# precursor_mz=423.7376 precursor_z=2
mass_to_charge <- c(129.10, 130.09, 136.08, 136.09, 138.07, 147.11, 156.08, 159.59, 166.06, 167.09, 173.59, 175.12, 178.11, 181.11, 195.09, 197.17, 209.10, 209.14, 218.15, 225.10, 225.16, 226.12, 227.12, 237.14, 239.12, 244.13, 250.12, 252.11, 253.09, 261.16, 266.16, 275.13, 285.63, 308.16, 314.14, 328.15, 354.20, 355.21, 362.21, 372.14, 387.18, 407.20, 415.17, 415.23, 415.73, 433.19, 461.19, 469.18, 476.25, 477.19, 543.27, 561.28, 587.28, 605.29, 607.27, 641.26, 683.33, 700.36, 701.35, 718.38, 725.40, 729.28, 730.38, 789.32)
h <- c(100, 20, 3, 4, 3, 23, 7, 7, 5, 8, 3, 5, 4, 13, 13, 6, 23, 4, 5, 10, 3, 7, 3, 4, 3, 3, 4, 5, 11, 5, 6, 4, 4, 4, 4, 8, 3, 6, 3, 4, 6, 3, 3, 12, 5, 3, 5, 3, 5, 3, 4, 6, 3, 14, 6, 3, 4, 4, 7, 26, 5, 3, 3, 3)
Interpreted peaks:
| m/z | ion |
|---|---|
| 147.11 | y1+ +K |
| 261.16 | y2+ +N |
| 362.21 | y3+ +T |
| 476.25 | y4+ +N |
| 605.29 | y5+ +E |
| 718.38 | y6+ +L |
| 700.36 | b6+ |
| 129.10 | y1-H2O+ |
| 130.09 | y1-NH3+ |
| 244.13 | y2-NH3+ |
| 587.28 | y5-H2O+ |
| 701.35 | y6-NH3+ |
| 225.16 | b2-NH3+ |
| 354.20 | b3-NH3+ |
| 683.33 | b6-NH3+ |
Proposed peptide: KLENTNK
Certainty: 99%
Mods: none; Elemental formula: C35H63N11O13; Calculated monoisotopic mass: 845.4607 Da; Share of listed intensity explained: 45%; Cleavages seen: 6 of 6; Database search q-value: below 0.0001; Observed mass: 845.461 Da; Residues whose order the peaks leave open: none

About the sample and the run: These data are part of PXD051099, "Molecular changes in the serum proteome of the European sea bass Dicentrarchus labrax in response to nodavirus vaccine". Organism: Dicentrarchus labrax. The sample: material: blood serum. The protease used was trypsin. The spectra were recorded on Orbitrap Exploris 480.